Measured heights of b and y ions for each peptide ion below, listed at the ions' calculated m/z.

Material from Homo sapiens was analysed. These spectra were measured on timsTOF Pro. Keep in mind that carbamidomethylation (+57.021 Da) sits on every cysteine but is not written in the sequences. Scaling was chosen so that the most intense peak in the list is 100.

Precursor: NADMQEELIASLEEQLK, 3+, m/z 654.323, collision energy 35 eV
{388.255, 80.3} [y3]
{432.155, 67.9} [b4]
{517.298, 26.3} [y4]
{560.213, 18.2} [b5]
{646.341, 57.7} [y5]
{689.256, 35.0} [b6]
{759.425, 59.9} [y6]
{818.299, 37.2} [b7]
{846.457, 38.7} [y7]
{917.494, 100.0} [y8]
{931.383, 37.2} [b8]
{1030.578, 30.7} [y9]
{1044.467, 38.0} [b9]
{1143.662, 32.8} [y10]

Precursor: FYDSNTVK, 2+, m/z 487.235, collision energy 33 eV
{246.181, 30.7} [y2]
{347.229, 55.2} [y3]
{426.166, 21.7} [b3]
{548.304, 36.8} [y5]
{663.331, 100.0} [y6]
{826.394, 51.9} [y7]

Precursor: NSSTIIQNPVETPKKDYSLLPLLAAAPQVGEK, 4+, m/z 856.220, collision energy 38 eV
{333.177, 86.1} [y3]
{503.246, 49.2} [b5]
{616.330, 44.3} [b6]
{657.357, 94.2} [y6]
{728.394, 72.9} [y7]
{799.431, 39.4} [y8]
{858.432, 61.5} [b8]
{870.468, 80.3} [y9]
{983.552, 27.1} [y10]
{1115.092, 100.0} [b20²⁺]
{1193.689, 50.0} [y12]
{1282.720, 46.7} [y24²⁺]

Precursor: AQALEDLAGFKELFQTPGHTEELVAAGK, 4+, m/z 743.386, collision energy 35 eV
{271.140, 39.5} [b3]
{346.208, 72.9} [y4]
{527.780, 86.0} [y10²⁺]
{604.817, 79.8} [y12²⁺]
{719.370, 79.8} [y14²⁺]
{767.401, 27.1} [b14²⁺]
{792.904, 100.0} [y15²⁺]
{913.968, 48.8} [y17²⁺]
{917.494, 61.2} [y9]
{1080.060, 72.1} [y20²⁺]
{1111.574, 17.8} [y11]
{1208.627, 23.3} [y12]

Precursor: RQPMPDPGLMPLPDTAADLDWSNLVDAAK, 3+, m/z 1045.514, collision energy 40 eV
{562.273, 75.9} [b10²⁺]
{610.799, 70.7} [b11²⁺]
{667.341, 37.1} [b12²⁺]
{730.409, 99.1} [y7]
{894.942, 82.8} [b17²⁺]
{952.456, 45.7} [b18²⁺]
{992.498, 19.0} [b9]
{1006.502, 82.8} [y19²⁺]
{1008.998, 100.0} [b19²⁺]
{1118.548, 44.8} [y10]
{1123.539, 59.5} [b10]
{1366.165, 76.7} [b25²⁺]

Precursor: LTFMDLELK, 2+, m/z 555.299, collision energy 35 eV
{215.139, 86.8} [b2]
{260.197, 100.0} [y2]
{389.239, 60.3} [y3]
{502.324, 40.4} [y4]
{608.275, 41.2} [b5]
{617.350, 79.4} [y5]
{748.391, 57.4} [y6]
{895.459, 46.3} [y7]
{996.507, 49.3} [y8]

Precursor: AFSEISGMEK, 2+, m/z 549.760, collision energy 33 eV
{464.217, 80.7} [y4]
{551.249, 21.6} [y5]
{664.333, 100.0} [y6]
{793.376, 81.8} [y7]
{880.408, 59.1} [y8]

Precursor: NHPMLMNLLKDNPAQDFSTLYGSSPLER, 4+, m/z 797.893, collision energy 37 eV
{252.109, 14.5} [b2]
{362.667, 85.5} [b6²⁺]
{454.727, 70.3} [y8²⁺]
{480.202, 55.1} [b4]
{511.269, 64.5} [y9²⁺]
{514.298, 100.0} [y4]
{593.286, 46.4} [b5]
{601.330, 47.1} [y5]
{654.334, 13.8} [b11²⁺]
{688.362, 63.0} [y6]
{711.355, 82.6} [b12²⁺]
{745.384, 93.5} [y7]
{795.400, 76.1} [b14²⁺]
{838.370, 46.4} [b7]
{859.429, 50.7} [b15²⁺]
{908.447, 38.4} [y8]
{916.943, 67.4} [b16²⁺]
{990.477, 94.9} [b17²⁺]
{1021.531, 53.6} [y9]
{1063.013, 51.5} [y19²⁺]
{1064.538, 47.1} [b9]
{1084.517, 40.6} [b19²⁺]
{1122.579, 35.5} [y10]
{1141.059, 91.3} [b20²⁺]

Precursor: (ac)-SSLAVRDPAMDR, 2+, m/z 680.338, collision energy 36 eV
{330.166, 47.9} [b3]
{401.203, 47.9} [b4]
{421.186, 22.1} [y3]
{589.276, 30.0} [y5]
{656.373, 27.4} [b6]
{704.303, 37.4} [y6]
{771.400, 100.0} [b7]
{868.452, 17.4} [b8]
{939.489, 54.2} [b9]

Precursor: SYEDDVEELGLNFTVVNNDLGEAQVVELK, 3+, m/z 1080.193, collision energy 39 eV
{380.145, 51.0} [b3]
{389.239, 30.3} [y3]
{543.314, 56.5} [y10²⁺]
{610.199, 37.9} [b5]
{709.268, 46.2} [b6]
{715.435, 100.0} [y6]
{764.404, 51.7} [y14²⁺]
{786.472, 15.2} [y7]
{813.938, 53.1} [y15²⁺]
{838.310, 77.2} [b7]
{915.515, 25.5} [y8]
{967.353, 29.7} [b8]
{972.536, 45.5} [y9]
{995.018, 58.6} [y18²⁺]
{1051.560, 62.1} [y19²⁺]
{1080.071, 25.5} [y20²⁺]
{1080.437, 40.7} [b9]
{1085.620, 24.1} [y10]
{1201.134, 64.8} [y22²⁺]
{1250.542, 35.2} [b11]
{1314.690, 26.9} [y12]

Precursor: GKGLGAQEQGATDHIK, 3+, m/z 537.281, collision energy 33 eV
{484.288, 44.7} [b6]
{612.346, 70.9} [b7]
{613.330, 75.7} [y5]
{741.389, 100.0} [y7]
{869.448, 60.2} [y8]
{1213.581, 46.6} [b13]

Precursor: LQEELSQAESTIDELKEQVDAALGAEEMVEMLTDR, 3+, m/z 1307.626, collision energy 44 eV
{242.150, 57.4} [b2]
{290.146, 51.3} [y2]
{371.193, 27.2} [b3]
{391.194, 61.5} [y3]
{500.235, 30.8} [b4]
{504.278, 37.9} [y4]
{613.319, 89.7} [b5]
{635.318, 84.1} [y5]
{690.810, 51.8} [y12²⁺]
{700.351, 22.6} [b6]
{764.361, 100.0} [y6]
{782.871, 36.4} [y14²⁺]
{818.389, 46.1} [y15²⁺]
{828.410, 37.4} [b7]
{863.429, 65.1} [y7]
{875.903, 27.2} [y16²⁺]
{899.447, 23.1} [b8]
{925.437, 30.8} [y17²⁺]
{989.466, 43.1} [y18²⁺]
{994.470, 22.6} [y8]
{1028.490, 36.9} [b9]
{1036.505, 40.0} [b18²⁺]
{1053.988, 26.1} [y19²⁺]
{1086.039, 44.1} [b19²⁺]
{1115.521, 18.5} [b10]
{1118.035, 40.0} [y20²⁺]
{1123.512, 52.3} [y9]
{1143.553, 23.1} [b20²⁺]
{1174.577, 36.4} [y21²⁺]
{1179.071, 31.3} [b21²⁺]
{1214.590, 63.1} [b22²⁺]
{1216.569, 47.2} [b11]
{1239.099, 32.3} [y22²⁺]
{1252.555, 23.1} [y10]
{1271.132, 55.9} [b23²⁺]
{1296.612, 35.4} [y23²⁺]
{1299.643, 47.7} [b24²⁺]
{1323.592, 6.2} [y11]
{1329.653, 56.9} [b12]
{1335.161, 41.5} [b25²⁺]
{1353.154, 21.0} [y24²⁺]
{1380.613, 25.6} [y12]
{1399.682, 31.3} [b26²⁺]
{1403.678, 22.0} [y25²⁺]
{1464.204, 16.9} [b27²⁺]
{1493.697, 11.8} [y13]
{1511.715, 22.0} [y27²⁺]
{1529.724, 24.1} [b28²⁺]
{1564.734, 9.7} [y14]
{1573.723, 13.3} [b14]
{1579.258, 11.8} [b29²⁺]
{1611.263, 32.3} [y29²⁺]
{1635.772, 6.7} [y15]